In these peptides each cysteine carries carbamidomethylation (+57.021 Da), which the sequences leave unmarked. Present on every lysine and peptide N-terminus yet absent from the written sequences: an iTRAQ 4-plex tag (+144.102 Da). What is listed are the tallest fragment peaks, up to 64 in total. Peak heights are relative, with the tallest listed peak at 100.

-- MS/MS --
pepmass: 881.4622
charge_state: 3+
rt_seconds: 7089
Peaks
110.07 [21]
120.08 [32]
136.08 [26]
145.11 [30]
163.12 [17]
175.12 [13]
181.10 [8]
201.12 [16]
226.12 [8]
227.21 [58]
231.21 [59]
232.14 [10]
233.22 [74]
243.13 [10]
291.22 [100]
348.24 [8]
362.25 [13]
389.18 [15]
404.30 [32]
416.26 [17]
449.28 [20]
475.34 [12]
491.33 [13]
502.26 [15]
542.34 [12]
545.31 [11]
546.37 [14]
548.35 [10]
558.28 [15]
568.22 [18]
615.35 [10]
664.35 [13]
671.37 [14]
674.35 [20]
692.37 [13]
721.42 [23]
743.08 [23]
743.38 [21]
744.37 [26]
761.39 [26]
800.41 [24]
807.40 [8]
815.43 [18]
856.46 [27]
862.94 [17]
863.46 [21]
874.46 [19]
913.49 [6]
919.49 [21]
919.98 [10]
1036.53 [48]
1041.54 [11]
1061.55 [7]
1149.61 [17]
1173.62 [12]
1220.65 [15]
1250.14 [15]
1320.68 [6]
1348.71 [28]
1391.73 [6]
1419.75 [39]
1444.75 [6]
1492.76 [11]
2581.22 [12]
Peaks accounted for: [(291.22, "y1"), (404.30, "y2"), (491.33, "y3"), (721.42, "y5"), (1173.62, "y9"), (1320.68, "y10"), (1391.73, "y11"), (1492.76, "y12"), (232.14, "b1"), (416.26, "b3"), (545.31, "b4"), (674.35, "b5"), (761.39, "b6"), (874.46, "b7"), (743.38, "b6-H2O"), (856.46, "b7-H2O"), (120.08, "imm. F"), (136.08, "imm. Y"), (145.11, "cleaved tag")]
Leading candidate: SLAEESIYLTAFTESITESLK and a sodium ion in place of a proton (+21.982 Da), position not fixed by the fragments (0.90)

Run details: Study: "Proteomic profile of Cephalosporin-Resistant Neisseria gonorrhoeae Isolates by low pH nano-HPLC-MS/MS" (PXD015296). The biological material was derived from Neisseria gonorrhoeae. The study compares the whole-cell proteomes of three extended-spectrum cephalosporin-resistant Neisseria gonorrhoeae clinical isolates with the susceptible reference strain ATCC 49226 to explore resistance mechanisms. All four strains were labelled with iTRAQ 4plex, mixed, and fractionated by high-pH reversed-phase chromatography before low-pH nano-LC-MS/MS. Sample conditions: material: cells; medium: GC agar; time: 20 h growth; extract: whole-cell lysate, tryptic peptides; itraq channels: reference strain ATCC 49226 (114) and three cephalosporin-resistant clinical isolates (115, 116, 117). Protein cleavage by trypsin. The peptides were measured on Q Exactive.